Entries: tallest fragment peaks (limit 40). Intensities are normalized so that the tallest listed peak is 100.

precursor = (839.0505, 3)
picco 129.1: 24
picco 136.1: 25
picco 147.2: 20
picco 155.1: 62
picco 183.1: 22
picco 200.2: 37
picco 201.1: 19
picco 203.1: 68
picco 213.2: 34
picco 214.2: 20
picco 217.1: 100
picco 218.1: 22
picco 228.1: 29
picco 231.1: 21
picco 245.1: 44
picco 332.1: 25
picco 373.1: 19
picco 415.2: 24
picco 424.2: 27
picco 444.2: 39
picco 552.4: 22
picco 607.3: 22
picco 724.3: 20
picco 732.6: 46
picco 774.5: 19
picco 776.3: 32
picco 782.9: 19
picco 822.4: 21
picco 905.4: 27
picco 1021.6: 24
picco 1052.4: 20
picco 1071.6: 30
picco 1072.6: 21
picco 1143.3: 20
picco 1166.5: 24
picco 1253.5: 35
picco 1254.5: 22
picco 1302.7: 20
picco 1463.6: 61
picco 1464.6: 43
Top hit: VMPFSTACNTPLSNFESHQNYK, 99%
PTMs: none; Calculated mass: 2514.1308 Da; Error: -0.4 ppm; Matched intensity: 44%; Bonds covered: 10 of 21; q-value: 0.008; From protein: Isoleucine--tRNA ligase, cytoplasmic (IARS1, P41252); Protein positions: 178-199; Taxon: Homo sapiens; Observed mass: 2514.130 Da; Order taken from the database: V1-M2, P3-T6, A7-N9, T10-L12, N14-F15, S17-H18, N20-Y21
Peaks accounted for: 129.1 = y1-H2O; 136.1 = immonium Y; 147.2 = y1; 203.1 = a2; 231.1 = b2; 332.1 = b6++; 424.2 = y3; 552.4 = y4; 732.6 = y12++ or b14++; 776.3 = y6; 782.9 = y13++; 905.4 = y7; 1052.4 = y8 or b10; 1143.3 = y20++; 1166.5 = y9; 1253.5 = y10; 1254.5 = y10 M+1; 1463.6 = y12 or b14

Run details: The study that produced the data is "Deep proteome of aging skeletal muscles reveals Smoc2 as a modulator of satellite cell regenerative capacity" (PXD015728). Species: Homo sapiens. Peptides were generated by digestion with trypsin. The instrument was Orbitrap Fusion Lumos. Fragment tolerance: 0.5 m/z.